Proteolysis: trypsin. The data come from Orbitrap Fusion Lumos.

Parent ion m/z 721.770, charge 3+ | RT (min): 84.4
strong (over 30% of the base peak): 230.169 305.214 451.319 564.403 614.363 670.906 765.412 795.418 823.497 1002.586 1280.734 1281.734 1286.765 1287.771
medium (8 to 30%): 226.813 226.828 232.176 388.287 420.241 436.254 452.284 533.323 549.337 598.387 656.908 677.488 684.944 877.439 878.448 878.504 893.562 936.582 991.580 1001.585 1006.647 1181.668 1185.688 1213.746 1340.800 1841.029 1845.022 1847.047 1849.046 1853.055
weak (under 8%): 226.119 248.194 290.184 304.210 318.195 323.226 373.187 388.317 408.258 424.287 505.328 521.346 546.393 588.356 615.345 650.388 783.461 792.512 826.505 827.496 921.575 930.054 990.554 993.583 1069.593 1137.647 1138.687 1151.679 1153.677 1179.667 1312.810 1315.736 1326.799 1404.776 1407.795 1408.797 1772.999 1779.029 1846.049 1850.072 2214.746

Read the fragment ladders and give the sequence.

The neutral mass of the precursor (m/z 721.770, 3+) is 2162.288 Da.

Start at 19.018 (water plus a proton) and follow the y series from the C-terminus:
y1 451.319: +432.301 = K(+304.21)
y2 598.387: +147.068 = F
y4 823.497: +225.110 = perhaps P + Q (order unknown)
y5 936.582: +113.085 = L/I
How far from the last y ion to MH+? 1226.71 = an unread stretch

The b series goes from the N-terminus, and its starting value is a proton (1.007):
b1 420.241: +419.234 = D with the terminal +304.21
b2 533.323: +113.082 = L/I
b4 795.418: +262.095 = perhaps D + F, or M + M (order unknown)
b6 1340.800: +545.382 = perhaps K(+304.21) + L/I (order unknown)

From b 795.418, y 936.582 and the neutral mass: 432.30 = K(+304.21)

Partial sequence: [TMTpro]-DL{262.095}K[TMTpro]L{225.110}FK[TMTpro]. Each L may be isoleucine.

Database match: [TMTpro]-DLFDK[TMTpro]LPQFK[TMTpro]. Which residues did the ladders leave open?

- FD: calculated 262.095, observed 262.095
- PQ: calculated 225.111, observed 225.110
Total: 2162.292 Da calculated, 2162.288 Da from the precursor.

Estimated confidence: firm, 99%
Annotated peaks: 451.319 [y1 +K[TMTpro]], 598.387 [y2 +F], 823.497 [y4 +PQ], 936.582 [y5 +L], 684.944 [y6^2 +K[TMTpro]], 420.241 [b1 +[TMTpro]-D], 533.323 [b2 +L], 795.418 [b4 +FD], 614.363 [b5^2 +K[TMTpro]], 1340.800 [b6 +L], 670.906 [b6^2], 783.461 [b8^2 +PQ], 505.328 [a2], 1312.810 [a6], 373.187 [PQF internal], 305.214 [whole tag]
Likely interfering peptide: [TMTpro]-MITDLLK[TMTpro]/2 at m/z 721.45, with 549.337 [b2], 564.403 [y2], 650.388 [b3], 677.488 [y3], 765.412 [b4], 792.512 [y4], 893.562 [y5], 991.580 [b6], 1006.647 [y6]